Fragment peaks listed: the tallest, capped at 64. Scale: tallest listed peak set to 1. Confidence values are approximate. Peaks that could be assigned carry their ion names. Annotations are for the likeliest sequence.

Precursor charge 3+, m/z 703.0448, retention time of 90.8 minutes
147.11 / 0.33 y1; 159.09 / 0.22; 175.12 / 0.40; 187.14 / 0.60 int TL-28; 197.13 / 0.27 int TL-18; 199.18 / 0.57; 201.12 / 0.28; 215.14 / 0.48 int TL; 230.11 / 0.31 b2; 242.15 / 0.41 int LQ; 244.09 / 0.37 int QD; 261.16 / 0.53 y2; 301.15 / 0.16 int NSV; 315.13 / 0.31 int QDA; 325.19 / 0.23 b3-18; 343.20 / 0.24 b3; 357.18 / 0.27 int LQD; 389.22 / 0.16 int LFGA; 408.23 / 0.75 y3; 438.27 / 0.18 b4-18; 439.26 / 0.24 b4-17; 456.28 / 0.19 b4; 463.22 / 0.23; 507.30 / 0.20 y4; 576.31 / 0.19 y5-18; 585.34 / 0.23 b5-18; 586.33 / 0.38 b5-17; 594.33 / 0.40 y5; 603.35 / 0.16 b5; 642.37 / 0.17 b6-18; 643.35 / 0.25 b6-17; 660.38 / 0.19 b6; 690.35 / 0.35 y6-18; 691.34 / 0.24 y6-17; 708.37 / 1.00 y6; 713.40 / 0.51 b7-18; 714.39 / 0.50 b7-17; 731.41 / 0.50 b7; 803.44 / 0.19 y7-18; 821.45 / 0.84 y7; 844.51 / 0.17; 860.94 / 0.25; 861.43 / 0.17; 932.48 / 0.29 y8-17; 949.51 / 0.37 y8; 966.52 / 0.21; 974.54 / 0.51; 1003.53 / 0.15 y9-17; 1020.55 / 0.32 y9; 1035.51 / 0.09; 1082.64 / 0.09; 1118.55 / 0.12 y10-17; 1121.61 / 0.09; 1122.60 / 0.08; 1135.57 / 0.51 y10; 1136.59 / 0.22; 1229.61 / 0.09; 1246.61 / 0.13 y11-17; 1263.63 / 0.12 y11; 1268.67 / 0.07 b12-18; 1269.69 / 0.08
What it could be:
* QTLLFGALQDAQINSVFNK | 99%
Modifications: none; Elemental formula: C95H151N25O29; Monoisotopic mass: 2106.1110 Da; Error: +0.8 ppm; Explained intensity: 79%; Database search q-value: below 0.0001; From protein: U3 small nucleolar RNA-associated protein 25 homolog (Utp25, Q8BTT6); Order not fixed by the main ion series: Q1-T2

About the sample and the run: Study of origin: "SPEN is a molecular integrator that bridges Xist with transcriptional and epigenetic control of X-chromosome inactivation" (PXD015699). The sample was obtained from Mus musculus. Sample details: material: nuclear extract; extract: GFP-trap immunoprecipitate. The digest was prepared with trypsin. Recorded with HCD fragmentation (instrument: Q Exactive HF-X).